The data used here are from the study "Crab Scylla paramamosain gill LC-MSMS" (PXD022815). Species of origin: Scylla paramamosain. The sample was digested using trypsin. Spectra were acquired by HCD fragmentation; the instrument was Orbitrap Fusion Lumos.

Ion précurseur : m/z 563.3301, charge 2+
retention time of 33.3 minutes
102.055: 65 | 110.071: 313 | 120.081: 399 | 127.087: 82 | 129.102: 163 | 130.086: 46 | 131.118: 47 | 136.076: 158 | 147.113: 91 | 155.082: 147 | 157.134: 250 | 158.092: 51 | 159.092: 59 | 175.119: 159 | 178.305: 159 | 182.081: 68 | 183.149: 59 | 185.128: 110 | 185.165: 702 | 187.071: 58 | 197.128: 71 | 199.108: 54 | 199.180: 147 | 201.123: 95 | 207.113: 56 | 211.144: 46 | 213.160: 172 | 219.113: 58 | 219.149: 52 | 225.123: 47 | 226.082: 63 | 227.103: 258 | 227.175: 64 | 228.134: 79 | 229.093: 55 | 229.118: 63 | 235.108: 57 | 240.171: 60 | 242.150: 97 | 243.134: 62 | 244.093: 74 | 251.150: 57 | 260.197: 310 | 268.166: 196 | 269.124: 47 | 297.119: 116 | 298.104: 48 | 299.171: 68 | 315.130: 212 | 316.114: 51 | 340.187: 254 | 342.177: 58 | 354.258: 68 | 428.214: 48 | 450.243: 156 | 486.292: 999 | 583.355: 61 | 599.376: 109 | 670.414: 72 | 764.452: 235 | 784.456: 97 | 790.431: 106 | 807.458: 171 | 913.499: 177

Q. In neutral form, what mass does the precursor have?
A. Result 1124.646 Da; calc: (m/z − 1.00728) × 2.

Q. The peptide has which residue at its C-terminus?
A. K = lysine.

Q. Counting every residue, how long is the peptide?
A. 10 residues in total.

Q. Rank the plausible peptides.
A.
1. LVENALPELK, secure, 99%

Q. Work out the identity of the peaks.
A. 102.055 = immonium E, 129.102 = y1-H2O, 130.086 = y1-NH3, 147.113 = y1, 185.165 = a2, 213.160 = b2, 260.197 = y2, 297.119 = ENA-H2O internal, 299.171 = NAL internal, 315.130 = ENA internal, 340.187 = LPE internal, 428.214 = ENAL internal, 486.292 = y4, 599.376 = y5, 670.414 = y6, 784.456 = y7, 913.499 = y8

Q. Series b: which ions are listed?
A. b2.

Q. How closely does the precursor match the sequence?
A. Error +1.4 ppm vs. calculated m/z 563.3293.

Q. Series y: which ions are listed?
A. y1, y2, y4, y5, y6, y7 and y8.

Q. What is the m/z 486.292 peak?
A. m/z 486.292 is assigned as y4, that is, the last 4 residues (PELK), charge 1+.